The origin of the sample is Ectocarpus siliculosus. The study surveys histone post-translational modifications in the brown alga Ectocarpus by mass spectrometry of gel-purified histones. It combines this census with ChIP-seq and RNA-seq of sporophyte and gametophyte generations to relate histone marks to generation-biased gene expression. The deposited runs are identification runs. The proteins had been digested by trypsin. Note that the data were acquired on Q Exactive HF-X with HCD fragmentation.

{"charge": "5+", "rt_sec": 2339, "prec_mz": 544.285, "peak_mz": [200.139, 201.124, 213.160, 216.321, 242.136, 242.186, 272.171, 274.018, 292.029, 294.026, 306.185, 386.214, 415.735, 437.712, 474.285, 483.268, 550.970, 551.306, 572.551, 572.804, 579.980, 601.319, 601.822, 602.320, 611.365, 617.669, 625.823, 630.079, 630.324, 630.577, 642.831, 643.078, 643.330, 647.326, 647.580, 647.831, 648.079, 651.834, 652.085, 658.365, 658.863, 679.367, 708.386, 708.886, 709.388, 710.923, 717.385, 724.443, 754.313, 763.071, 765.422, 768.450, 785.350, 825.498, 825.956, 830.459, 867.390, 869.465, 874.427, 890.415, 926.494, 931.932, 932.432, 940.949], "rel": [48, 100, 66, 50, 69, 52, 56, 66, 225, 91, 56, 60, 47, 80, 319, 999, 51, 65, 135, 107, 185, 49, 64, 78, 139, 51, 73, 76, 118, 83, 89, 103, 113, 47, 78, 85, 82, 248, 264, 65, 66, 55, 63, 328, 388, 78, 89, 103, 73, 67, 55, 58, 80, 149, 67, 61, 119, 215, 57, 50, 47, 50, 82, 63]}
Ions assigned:
b2: 201.12
y4^2: 242.14
int(LK): 242.19
y2: 272.17
y5^2: 306.19
y3: 386.21
y12^3: 474.29
y4: 483.27
y14^3: 550.97
y14^3 isotope: 551.31
y15^3: 579.98
y5: 611.37
y16^3: 617.67
y18^3: 679.37
y12^2: 710.92
y19^3: 717.39
y6: 724.44
y20^3: 763.07
y13^2: 768.45
y7: 825.50
y14^2: 825.96
b8: 867.39
y15^2: 869.47
b16^2: 890.42
Interpretation: LSTEHNANLSDDTRQPLTLKPNPR - 99%
Modifications: none | Molecular formula: C114H189N37O40 | Backbone bonds with an ion: 16 of 23 | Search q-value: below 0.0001 | Protein's organism: Ectocarpus siliculosus | Measured neutral mass: 2716.389 Da